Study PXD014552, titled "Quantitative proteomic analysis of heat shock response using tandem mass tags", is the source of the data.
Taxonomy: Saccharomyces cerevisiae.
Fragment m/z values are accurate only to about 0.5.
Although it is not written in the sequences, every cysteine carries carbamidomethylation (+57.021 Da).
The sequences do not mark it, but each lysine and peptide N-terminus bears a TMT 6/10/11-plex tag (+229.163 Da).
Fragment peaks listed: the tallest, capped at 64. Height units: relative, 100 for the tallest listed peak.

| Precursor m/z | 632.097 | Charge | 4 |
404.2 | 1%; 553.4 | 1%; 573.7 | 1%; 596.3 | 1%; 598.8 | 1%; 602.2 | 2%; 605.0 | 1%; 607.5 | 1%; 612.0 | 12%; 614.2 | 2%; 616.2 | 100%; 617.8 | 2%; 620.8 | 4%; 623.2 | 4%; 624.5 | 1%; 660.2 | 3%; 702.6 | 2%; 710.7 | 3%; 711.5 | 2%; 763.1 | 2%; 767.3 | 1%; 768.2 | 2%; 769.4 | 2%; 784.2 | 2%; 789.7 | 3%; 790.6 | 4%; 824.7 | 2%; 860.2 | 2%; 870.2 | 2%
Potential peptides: no confident match
Observed mass: 2524.359 Da